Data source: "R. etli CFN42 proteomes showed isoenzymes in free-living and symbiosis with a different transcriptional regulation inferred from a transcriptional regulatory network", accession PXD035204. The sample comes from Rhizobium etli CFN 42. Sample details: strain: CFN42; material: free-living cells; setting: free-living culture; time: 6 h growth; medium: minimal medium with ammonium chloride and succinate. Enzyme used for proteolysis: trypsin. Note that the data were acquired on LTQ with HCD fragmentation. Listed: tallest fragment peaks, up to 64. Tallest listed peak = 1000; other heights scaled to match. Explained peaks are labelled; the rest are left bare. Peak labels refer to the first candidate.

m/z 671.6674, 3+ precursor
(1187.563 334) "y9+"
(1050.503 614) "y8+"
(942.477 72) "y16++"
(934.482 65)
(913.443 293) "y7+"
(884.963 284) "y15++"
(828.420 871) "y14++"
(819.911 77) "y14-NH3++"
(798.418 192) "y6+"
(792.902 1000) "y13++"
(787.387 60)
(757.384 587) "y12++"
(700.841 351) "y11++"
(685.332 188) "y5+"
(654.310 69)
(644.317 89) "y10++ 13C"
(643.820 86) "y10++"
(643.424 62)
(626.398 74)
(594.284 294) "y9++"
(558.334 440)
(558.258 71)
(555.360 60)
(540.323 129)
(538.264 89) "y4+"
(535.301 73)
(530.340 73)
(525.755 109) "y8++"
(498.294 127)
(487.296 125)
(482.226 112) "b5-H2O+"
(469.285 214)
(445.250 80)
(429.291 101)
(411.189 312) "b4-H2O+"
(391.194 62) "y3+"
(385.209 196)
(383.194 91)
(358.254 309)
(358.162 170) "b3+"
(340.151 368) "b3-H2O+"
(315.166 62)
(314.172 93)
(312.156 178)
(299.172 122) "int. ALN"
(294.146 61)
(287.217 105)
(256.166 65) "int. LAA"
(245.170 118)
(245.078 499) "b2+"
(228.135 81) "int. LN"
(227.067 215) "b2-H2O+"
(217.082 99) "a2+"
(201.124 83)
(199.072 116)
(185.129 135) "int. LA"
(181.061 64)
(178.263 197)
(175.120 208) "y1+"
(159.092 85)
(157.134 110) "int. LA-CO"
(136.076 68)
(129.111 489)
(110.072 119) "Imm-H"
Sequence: EDLAALNVHHDIFFSER
Estimated probability: 99%
Elemental formula: C90H133N25O28
Precursor mass error: +2.6 ppm
Bond coverage: 15 of 16
Stretches of unproven order: S15-E16